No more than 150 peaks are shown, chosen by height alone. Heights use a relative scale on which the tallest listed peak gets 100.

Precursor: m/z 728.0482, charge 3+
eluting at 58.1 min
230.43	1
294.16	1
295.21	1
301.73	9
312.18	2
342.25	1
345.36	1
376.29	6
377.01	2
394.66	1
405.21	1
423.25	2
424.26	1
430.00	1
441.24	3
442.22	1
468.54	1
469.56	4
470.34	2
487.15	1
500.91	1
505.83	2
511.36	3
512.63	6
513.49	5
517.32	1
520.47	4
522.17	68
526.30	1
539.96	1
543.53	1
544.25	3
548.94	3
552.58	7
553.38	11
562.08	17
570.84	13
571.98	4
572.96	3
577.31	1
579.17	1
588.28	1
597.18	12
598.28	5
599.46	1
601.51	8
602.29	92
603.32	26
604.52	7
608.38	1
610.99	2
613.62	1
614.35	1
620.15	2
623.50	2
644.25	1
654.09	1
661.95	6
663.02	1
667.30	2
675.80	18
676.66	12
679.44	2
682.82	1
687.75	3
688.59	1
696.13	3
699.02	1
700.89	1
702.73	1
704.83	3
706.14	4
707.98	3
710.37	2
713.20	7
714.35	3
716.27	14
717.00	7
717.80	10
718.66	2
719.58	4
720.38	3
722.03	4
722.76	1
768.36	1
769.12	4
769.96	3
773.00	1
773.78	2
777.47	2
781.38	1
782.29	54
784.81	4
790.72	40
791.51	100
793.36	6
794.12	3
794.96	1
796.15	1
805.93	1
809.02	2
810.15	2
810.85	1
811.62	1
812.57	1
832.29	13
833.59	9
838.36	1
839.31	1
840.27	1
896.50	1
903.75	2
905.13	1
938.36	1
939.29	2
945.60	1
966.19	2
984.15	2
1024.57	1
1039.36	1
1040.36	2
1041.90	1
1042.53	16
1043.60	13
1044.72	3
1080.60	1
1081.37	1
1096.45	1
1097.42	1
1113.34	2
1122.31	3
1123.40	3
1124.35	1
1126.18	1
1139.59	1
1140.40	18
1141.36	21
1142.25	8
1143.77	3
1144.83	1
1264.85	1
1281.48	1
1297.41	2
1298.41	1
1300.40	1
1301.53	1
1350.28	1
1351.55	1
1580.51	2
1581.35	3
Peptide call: [+229.1629]-HTEPN[+0.9840]ETTPLTEPEK[+229.1629] - fairly confident, 95%
Elemental formula: C89[13C]8H154N20[15N]2O34 | Calculated monoisotopic mass: 2181.1207 Da | Error: +1.0 ppm | Explained intensity: 53% | Bonds covered: 6 of 14 | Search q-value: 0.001 | Order not fixed by the main ion series: H1-E3, P4-E6, P9-L10, T11-E12, P13-E14
Fragment matches: 301.73: y3++, 376.29: y1+, 469.56: b6++, 522.17: y7++, 562.08: b8-H2O++ or b8-NH3++, 570.84: b8++, 597.18: b3+, 598.28: b3+ 13C, 602.29: y3+, 603.32: y3+ 13C, 675.80: b10++, 713.20: y4-H2O+, 717.80: b11-NH3++ or b11-H2O++, 782.29: b12-H2O++ or b12-NH3++, 790.72: b12++, 793.36: y12++, 832.29: y5+, 903.75: b14++, 1042.53: y7+, 1043.60: y7+ 13C, 1123.40: b8-NH3+, 1124.35: b8-NH3+ 13C, 1140.40: b8+, 1580.51: b12+, 1581.35: b12+ 13C

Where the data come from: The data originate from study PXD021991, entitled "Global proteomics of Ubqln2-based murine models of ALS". Organisms in this study: Homo sapiens and Mus musculus. Sample details: material: hippocampus; tmt channels: Ubqln2 knockout and wild type littermates mixed; method: TMT10-plex SPS-MS3, Orbitrap Fusion; fraction: 4. The protein sample was treated with trypsin for digestion. Ion dissociation was performed by CID. Fragment m/z values are accurate only to about 0.5.